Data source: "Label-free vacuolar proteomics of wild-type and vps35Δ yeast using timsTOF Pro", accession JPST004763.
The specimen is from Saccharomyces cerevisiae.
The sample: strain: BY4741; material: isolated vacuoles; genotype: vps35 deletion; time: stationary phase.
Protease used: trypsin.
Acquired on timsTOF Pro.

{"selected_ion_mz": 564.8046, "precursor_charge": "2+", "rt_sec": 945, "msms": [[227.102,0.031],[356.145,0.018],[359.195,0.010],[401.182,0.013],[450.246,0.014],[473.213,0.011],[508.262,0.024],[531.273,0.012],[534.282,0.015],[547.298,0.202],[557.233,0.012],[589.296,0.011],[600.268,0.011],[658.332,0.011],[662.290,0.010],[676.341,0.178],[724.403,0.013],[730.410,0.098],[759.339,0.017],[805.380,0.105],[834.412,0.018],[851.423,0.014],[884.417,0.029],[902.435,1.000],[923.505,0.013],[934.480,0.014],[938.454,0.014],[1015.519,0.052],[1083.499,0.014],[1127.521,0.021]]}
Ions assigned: 450.246 y3 | 547.298 y4 | 676.341 y5 | 805.380 y6 | 902.435 y7 | 1015.519 y8 | 508.262 y8 2+ | 658.332 y5-H2O | 884.417 y7-H2O | 227.102 int. PE | 356.145 int. PEE | 600.268 int. PEEPF
Peptide matches: {"LLPEEPFQR": "confident, 99%"}
Calculated mass: 1127.5975 Da
Error: -2.5 ppm
Protein match: Sporulation protein RMD1 (RMD1, Q03441)
Position in protein: 79-87
Taxon: Saccharomyces cerevisiae
Precursor neutral mass: 1127.595 Da